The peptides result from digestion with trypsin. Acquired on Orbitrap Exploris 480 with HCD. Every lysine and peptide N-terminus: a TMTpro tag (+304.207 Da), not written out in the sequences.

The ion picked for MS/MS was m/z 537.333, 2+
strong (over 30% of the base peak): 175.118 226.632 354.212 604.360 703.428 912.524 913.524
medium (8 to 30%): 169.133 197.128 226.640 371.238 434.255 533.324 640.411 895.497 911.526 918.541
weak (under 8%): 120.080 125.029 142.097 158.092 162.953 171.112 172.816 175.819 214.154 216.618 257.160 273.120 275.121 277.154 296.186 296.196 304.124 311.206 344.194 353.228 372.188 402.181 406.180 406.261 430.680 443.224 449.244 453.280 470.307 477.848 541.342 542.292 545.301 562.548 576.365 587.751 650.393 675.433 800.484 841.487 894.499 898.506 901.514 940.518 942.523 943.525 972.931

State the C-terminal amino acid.
R = arginine.

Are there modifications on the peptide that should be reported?
The answer is no.

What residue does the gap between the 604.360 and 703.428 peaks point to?
A gap of 99.068 fits valine (V), residue mass 99.068.

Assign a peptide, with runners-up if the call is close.
EVAVPVR
Estimated probability: 99%

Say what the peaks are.
m/z 175.118: y1
m/z 371.238: y3
m/z 470.307: y4
m/z 541.342: y5
m/z 640.411: y6
m/z 434.255: b1
m/z 533.324: b2
m/z 604.360: b3
m/z 703.428: b4
m/z 800.484: b5
m/z 158.092: y1-NH3
m/z 257.160: y2-NH3
m/z 353.228: y3-H2O
m/z 354.212: y3-NH3
m/z 453.280: y4-NH3
m/z 406.261: a1
m/z 576.365: a3
m/z 675.433: a4
m/z 296.196: internal VPV